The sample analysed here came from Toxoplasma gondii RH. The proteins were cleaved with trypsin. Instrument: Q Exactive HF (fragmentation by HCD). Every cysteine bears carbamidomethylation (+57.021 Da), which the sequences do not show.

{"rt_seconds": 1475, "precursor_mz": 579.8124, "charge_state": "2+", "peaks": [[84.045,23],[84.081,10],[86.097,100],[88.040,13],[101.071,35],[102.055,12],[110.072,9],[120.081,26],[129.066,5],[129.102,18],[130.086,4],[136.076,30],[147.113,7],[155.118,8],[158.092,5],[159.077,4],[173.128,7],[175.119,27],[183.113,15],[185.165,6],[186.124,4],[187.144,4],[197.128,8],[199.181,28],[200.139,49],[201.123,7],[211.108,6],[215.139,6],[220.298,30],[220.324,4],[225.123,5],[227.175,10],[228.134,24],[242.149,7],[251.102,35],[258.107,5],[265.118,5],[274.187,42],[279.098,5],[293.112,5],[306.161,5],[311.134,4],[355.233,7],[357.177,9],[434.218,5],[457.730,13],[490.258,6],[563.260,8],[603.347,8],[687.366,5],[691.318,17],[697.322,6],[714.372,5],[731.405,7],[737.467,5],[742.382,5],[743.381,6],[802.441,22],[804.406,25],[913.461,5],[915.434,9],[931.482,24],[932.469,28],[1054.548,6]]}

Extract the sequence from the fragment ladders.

The precursor at m/z 579.8124 with charge 2+ has a neutral mass of 1157.610 Da.

y series (read from the C-terminus; start 19.018, water plus a proton):
y1 175.119: +156.101 = R
y2 274.187: +99.068 = V
y4 490.258: +216.071 = possibly D + T, or E + S (order not shown)
y5 603.347: +113.089 = L/I
y6 731.405: +128.058 = Q
y7 802.441: +71.036 = A
y8 931.482: +129.041 = E
Difference between MH+ and the last y ion: 227.14 = possibly A + R, or L/I + N, or Q + V (order not shown)

The b series is read from the N-terminus and starts from a proton (1.007):
b2 228.134: +227.127 = possibly A + R, or L/I + N, or Q + V (order not shown)
b3 357.177: +129.043 = E

These steps get as far as [227.127 Da]EAQL[216.071 Da]VR, leaving the gaps open. L = Leu or Ile.

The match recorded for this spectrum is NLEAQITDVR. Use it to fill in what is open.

- NL: calculated 227.127, observed 227.127
- TD: calculated 216.075, observed 216.071
Whole peptide: calculated 1157.604 Da, measured 1157.610.

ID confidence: 99%
Assignments: 175.119 is y1, 274.187 is y2, 490.258 is y4, 603.347 is y5, 731.405 is y6, 802.441 is y7, 931.482 is y8, 228.134 is b2, 357.177 is b3, 158.092 is y1-NH3, 714.372 is y6-NH3, 457.730 is y8-NH3++, 211.108 is b2-NH3, 200.139 is a2, 84.045 is imm. E-H2O, 86.097 is imm. L/I, 88.040 is imm. D, 101.071 is imm. Q, 102.055 is imm. E